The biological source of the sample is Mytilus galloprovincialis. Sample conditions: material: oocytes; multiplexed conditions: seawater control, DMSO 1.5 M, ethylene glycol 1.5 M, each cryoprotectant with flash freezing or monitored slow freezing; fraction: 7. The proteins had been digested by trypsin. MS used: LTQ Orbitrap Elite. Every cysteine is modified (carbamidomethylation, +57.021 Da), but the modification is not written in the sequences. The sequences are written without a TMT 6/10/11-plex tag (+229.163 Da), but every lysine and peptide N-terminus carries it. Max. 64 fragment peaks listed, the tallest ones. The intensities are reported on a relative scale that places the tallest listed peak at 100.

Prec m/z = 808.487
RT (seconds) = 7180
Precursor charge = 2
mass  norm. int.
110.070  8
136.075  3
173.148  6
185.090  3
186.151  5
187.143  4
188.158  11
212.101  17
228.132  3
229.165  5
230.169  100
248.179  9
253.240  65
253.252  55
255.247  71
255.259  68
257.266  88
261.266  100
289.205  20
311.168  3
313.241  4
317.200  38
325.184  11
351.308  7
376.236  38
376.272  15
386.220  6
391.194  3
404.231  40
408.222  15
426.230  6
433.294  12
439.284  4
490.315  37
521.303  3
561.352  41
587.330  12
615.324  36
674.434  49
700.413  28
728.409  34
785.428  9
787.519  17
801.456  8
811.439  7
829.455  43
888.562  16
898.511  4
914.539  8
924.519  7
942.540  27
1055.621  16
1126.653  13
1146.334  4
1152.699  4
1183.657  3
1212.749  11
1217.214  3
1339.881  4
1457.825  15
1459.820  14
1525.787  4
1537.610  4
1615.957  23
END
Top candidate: SSPNLTILAGGK
Reliability: confident, 99%
Modifications: only the fixed ones; Elemental formula: C66[13C]8H128N16[15N]2O21; Intensity explained: 53%; Bond coverage: 10 of 11; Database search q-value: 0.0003; From protein: Multifunctional fusion protein (MGAL_10B087432, A0A8B6HF71)
Marked peaks: 376.27 [y1]; 433.29 [y2]; 490.32 [y3]; 561.35 [y4]; 674.43 [y5]; 787.52 [y6]; 888.56 [y7]; 1212.75 [y10]; 317.20 [b1]; 404.23 [b2]; 615.32 [b4]; 728.41 [b5]; 829.46 [b6]; 942.54 [b7]; 1055.62 [b8]; 1126.65 [b9]; 386.22 [b2-H2O]; 811.44 [b6-H2O]; 924.52 [b7-H2O]; 289.21 [a1]; 376.24 [a2]; 587.33 [a4]; 700.41 [a5]; 801.46 [a6]; 914.54 [a7]; 1615.96 [prec]; 325.18 [PNL internal]; 426.23 [PNLT internal]; 230.17 [whole tag]